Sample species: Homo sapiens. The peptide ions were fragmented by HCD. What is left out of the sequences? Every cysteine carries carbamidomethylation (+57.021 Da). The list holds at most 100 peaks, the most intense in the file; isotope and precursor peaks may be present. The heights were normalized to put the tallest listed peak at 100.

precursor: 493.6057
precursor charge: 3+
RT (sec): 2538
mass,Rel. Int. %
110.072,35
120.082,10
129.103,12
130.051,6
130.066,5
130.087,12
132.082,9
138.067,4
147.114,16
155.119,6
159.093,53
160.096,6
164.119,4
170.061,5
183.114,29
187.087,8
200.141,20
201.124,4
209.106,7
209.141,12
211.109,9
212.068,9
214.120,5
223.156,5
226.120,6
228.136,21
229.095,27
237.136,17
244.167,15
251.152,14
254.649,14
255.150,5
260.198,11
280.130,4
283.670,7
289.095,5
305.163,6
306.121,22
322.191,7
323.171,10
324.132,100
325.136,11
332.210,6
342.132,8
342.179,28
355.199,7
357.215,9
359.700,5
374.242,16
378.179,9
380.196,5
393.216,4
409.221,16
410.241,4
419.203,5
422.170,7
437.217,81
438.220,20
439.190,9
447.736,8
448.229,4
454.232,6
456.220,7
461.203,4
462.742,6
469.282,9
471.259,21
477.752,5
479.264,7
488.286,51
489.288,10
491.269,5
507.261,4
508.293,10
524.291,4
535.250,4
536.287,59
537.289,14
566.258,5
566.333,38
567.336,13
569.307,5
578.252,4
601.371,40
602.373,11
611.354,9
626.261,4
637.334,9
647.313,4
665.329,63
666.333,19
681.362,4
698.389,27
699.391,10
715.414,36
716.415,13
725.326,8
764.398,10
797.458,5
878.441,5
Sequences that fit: {"DAHLVEVNLNNIK": 0.99}
Monoisotopic mass: 1477.7889 Da; Matched intensity: 66%
Peak assignments:
| m/z | ion |
|---|---|
| 324.13 | b3 |
| 437.22 | b4 |
| 665.33 | b6 |
| 536.29 | b5 |
| 488.29 | y4 |
| 601.37 | y5 |
| 715.41 | y6 |
| 110.07 | imm(H) |
| 342.18 | internal-NLN |
| 229.10 | internal-NN |
| 698.39 | y6-NH3 |
| 306.12 | b3-H2O |
| 228.14 | internal-NL |
| 471.26 | y4-NH3 |
| 438.22 | b4 M+1 |
| 200.14 | internal-NL-CO |
| 666.33 | b6 M+1 |
| 147.11 | y1 |
| 409.22 | a4 |
| 374.24 | y3 |
| 537.29 | b5 M+1 |
| 251.15 | internal-HL |
| 716.42 | y6 M+1 |
| 129.10 | y1-H2O |
| 130.09 | y1-NH3 |
| 260.20 | y2 |
| 602.37 | y5 M+1 |
| 325.14 | b3 M+1 |
| 764.40 | b7 |
| 489.29 | y4 M+1 |
| 508.29 | a5 |
| 699.39 | y6-NH3 M+1 |
| 357.22 | y3-NH3 |
| 637.33 | a6 |
| 479.26 | internal-HLVE |
| 456.22 | internal-NLNN |
| 322.19 | internal-AHL |
| 209.11 | internal-AH |
| 223.16 | internal-HL-CO |
| 797.46 | y7-NH3 |
| 878.44 | b8 |
| 214.12 | internal-VN |
| 419.20 | b4-H2O |
| 647.31 | b6-H2O |